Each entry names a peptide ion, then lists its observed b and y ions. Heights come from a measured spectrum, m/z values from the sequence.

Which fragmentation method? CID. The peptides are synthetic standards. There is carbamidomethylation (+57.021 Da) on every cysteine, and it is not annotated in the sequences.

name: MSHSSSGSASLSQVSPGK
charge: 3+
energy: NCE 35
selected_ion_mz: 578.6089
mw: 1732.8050
mz: [204.134,219.080,222.089,244.147,301.187,308.177,309.121,337.632,351.693,356.139,381.148,388.219,408.235,416.666,443.171,451.751,460.182,487.269,487.287,516.724,530.203,530.785,559.296,560.240,602.812,615.346,617.235,624.270,646.328,673.804,674.256,689.844,702.378,717.320,758.374,761.288,765.846,794.357,801.890,815.462,832.325,902.494,919.357,973.531,1032.442,1060.563,1119.474,1433.633]
I: [3,2,1,4,48,2,1,1,6,1,2,45,8,5,4,18,9,20,20,50,6,2,11,82,1,54,9,11,2,68,68,1,70,100,18,2,2,8,1,8,6,6,6,1,2,2,2,1]
label: ["y2","b2","b4²⁺","y5²⁺","y3","y6²⁺","b6²⁺","b7²⁺","y7²⁺","b3","b8²⁺","y4","y8²⁺","b9²⁺","b4","y9²⁺","b10²⁺","y10²⁺","y5","b11²⁺","b5","y11²⁺","y12²⁺","b12²⁺","y13²⁺","y6","b6","b13²⁺","y14²⁺","b14²⁺","b7","y15²⁺","y7","b15²⁺","y16²⁺","b8","b16²⁺","b17²⁺","y17²⁺","y8","b9","y9","b10","y10","b11","y11","b12","b15"]

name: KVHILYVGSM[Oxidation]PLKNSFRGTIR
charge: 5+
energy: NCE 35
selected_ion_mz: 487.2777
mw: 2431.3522
mz: [175.119,183.118,195.129,197.804,201.463,228.171,239.660,250.485,252.159,285.181,288.203,296.202,301.690,304.188,317.510,333.199,360.209,365.230,375.224,377.734,382.211,389.251,414.562,418.741,427.268,430.254,446.272,452.257,455.779,475.762,478.314,479.266,494.955,499.295,508.277,527.284,539.809,560.307,561.980,572.813,591.398,596.352,602.373,611.003,644.878,652.356,663.036,677.881,682.044,690.051,715.726,718.396,735.737,749.442,753.421,754.461,761.912,768.760,790.422,836.474,839.956,842.466,853.529,921.488,1022.562,1103.102,1144.618]
I: [3,1,1,1,1,2,1,1,1,1,10,22,1,6,1,15,1,7,1,18,1,2,1,3,17,7,2,3,4,13,78,15,1,2,7,82,11,100,2,2,13,2,2,6,16,8,1,1,1,2,1,2,1,1,1,3,1,1,6,1,1,1,1,1,1,1,1]
label: ["y1","b3²⁺","y3²⁺","b5³⁺","y5³⁺","b2","b4²⁺","y6³⁺","b6³⁺","b7³⁺","y2","b5²⁺","y5²⁺","b8³⁺","y8³⁺","b9³⁺","y9³⁺","b3","y6²⁺","b6²⁺","b10³⁺","y3","b11³⁺","y7²⁺","b7²⁺","y11³⁺","y4","b12³⁺","b8²⁺","y8²⁺","b4","y12³⁺","b13³⁺","b9²⁺","y13³⁺","y14³⁺","y9²⁺","y15³⁺","b15³⁺","b10²⁺","b5","y10²⁺","y5","b16³⁺","y11²⁺","y17³⁺","b17³⁺","b12²⁺","b18³⁺","y18³⁺","b19³⁺","y12²⁺","y19³⁺","y6","b20³⁺","b6","y13²⁺","y20³⁺","y14²⁺","y7","y15²⁺","b15²⁺","b7","y16²⁺","b18²⁺","y19²⁺","b10"]

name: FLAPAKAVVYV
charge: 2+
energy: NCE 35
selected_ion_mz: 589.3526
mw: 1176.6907
mz: [261.160,281.150,332.197,350.213,375.231,380.218,399.747,423.758,429.250,449.281,459.276,479.286,500.287,550.324,628.382,678.419,699.419,749.456,798.487,846.508,897.556,917.545,1030.630,1060.619]
I: [47,50,40,1,1,7,2,13,3,6,40,2,5,3,7,2,2,2,20,100,97,53,2,14]
label: ["b2","y2","b3","b7²⁺","y7²⁺","y3","b8²⁺","y8²⁺","b4","b9²⁺","y9²⁺","y4","b5","y5","b6","y6","b7","y7","b8","y8","b9","y9","y10","b10"]

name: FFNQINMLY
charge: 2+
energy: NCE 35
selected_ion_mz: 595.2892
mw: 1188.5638
mz: [182.081,295.144,295.165,409.187,426.206,537.246,540.249,650.330,653.333,764.373,781.391,895.413,895.434,1008.497,1042.503]
I: [33,12,12,4,11,12,45,54,13,22,1,37,37,100,1]
label: ["y1","b2","y2","b3","y3","b4","y4","b5","y5","b6","y6","b7","y7","b8","y8"]

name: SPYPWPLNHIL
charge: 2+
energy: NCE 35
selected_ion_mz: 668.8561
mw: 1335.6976
mz: [245.186,348.155,382.245,445.208,446.756,495.282,496.288,546.767,576.814,603.309,609.372,625.340,631.287,706.425,728.340,892.504,955.467,989.557,1092.526,1152.620,1205.610]
I: [3,22,2,2,5,13,5,46,78,100,2,41,13,30,1,7,4,59,8,2,1]
label: ["y2","b3","y3","b4","y7²⁺","y8²⁺","y4","b9²⁺","y9²⁺","b10²⁺","y5","y10²⁺","b5","y6","b6","y7","b8","y8","b9","y9","b10"]

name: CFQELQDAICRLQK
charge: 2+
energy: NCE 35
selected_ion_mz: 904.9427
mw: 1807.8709
mz: [275.171,308.106,388.255,436.165,502.271,544.357,565.208,566.301,678.292,687.364,704.387,711.319,751.393,767.861,806.350,817.471,888.508,921.377,992.414,1003.535,1105.498,1131.594,1244.678,1265.529,1373.721,1421.630,1501.779,1534.714,1662.773]
I: [1,6,21,17,14,21,12,19,20,19,27,23,23,6,19,28,100,9,3,13,3,18,22,3,8,7,1,11,5]
label: ["y2","b2","y3","b3","y8²⁺","y4","b4","y9²⁺","b5","y11²⁺","y5","b11²⁺","y12²⁺","b12²⁺","b6","y6","y7","b7","b8","y8","b9","y9","y10","b10","y11","b11","y12","b12","b13"]

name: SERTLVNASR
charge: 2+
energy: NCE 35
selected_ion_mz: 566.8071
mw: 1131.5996
mz: [175.119,217.082,262.151,294.161,330.195,333.188,373.183,380.719,400.717,436.235,447.231,458.770,474.231,479.751,523.291,546.299,587.315,659.383,686.383,760.431,800.426,871.463,916.532,958.495,1045.575]
I: [8,4,3,1,1,5,13,1,1,3,18,100,4,1,3,28,5,20,17,44,11,15,1,24,1]
label: ["y1","b2","y2","b5²⁺","y6²⁺","y3","b3","y7²⁺","b7²⁺","b8²⁺","y4","y8²⁺","b4","b9²⁺","y9²⁺","y5","b5","y6","b6","y7","b7","b8","y8","b9","y9"]

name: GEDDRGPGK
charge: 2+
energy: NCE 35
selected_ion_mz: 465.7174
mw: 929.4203
mz: [147.113,179.608,187.071,204.134,287.117,301.187,302.098,315.172,315.628,358.208,364.154,372.685,392.665,437.207,514.310,573.226,629.337,630.248,727.301,744.363,784.322]
I: [5,6,25,11,7,12,20,100,100,16,29,84,48,19,84,25,50,28,2,52,37]
label: ["y1","y4²⁺","b2","y2","b5²⁺","y3","b3","y6²⁺","b6²⁺","y4","b7²⁺","y7²⁺","b8²⁺","y8²⁺","y5","b5","y6","b6","b7","y7","b8"]

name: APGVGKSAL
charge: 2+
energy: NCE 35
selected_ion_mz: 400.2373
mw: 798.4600
mz: [132.102,169.097,203.139,226.119,238.147,255.655,287.682,290.171,299.171,316.192,325.187,334.690,364.719,382.208,418.266,475.287,510.303,574.356,597.336,631.377,668.373,728.430]
I: [2,8,1,3,1,1,1,1,1,1,12,2,100,2,1,31,2,4,1,34,6,1]
label: ["y1","b2","y2","b3","y5²⁺","b6²⁺","y6²⁺","y3","b7²⁺","y7²⁺","b4","b8²⁺","y8²⁺","b5","y4","y5","b6","y6","b7","y7","b8","y8"]

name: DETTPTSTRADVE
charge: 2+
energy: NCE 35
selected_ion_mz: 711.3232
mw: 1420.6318
mz: [245.077,247.129,345.674,346.124,362.156,389.190,433.193,447.172,488.241,495.230,538.765,544.225,588.262,589.288,589.294,637.797,645.273,653.810,690.342,732.305,777.374,833.352,878.421,975.474,989.453,1060.491,1076.522,1175.517,1177.570,1274.586,1306.612]
I: [5,4,1,3,1,1,1,7,14,1,5,1,3,18,18,20,2,1,6,1,7,2,2,100,4,4,10,11,4,4,1]
label: ["b2","y2","y6²⁺","b3","y3","y7²⁺","y4","b4","y9²⁺","b9²⁺","y10²⁺","b5","b11²⁺","y11²⁺","y5","b12²⁺","b6","y12²⁺","y6","b7","y7","b8","y8","y9","b9","b10","y10","b11","y11","b12","y12"]

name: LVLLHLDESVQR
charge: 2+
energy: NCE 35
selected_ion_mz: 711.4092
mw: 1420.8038
mz: [213.160,303.178,326.244,367.177,402.246,439.328,467.274,489.278,492.249,548.791,560.324,576.387,605.333,618.321,624.353,654.867,689.471,733.348,804.498,846.432,933.540,983.490,1020.572,1096.575,1119.641,1209.659,1247.699,1308.727]
I: [6,2,19,1,3,4,1,19,51,32,4,32,79,35,1,9,41,53,13,75,13,100,3,18,2,7,6,1]
label: ["b2","y2","b3","y6²⁺","y3","b4","b8²⁺","y4","y8²⁺","y9²⁺","b10²⁺","b5","y10²⁺","y5","b11²⁺","y11²⁺","b6","y6","b7","y7","b8","y8","b9","y9","b10","y10","b11","y11"]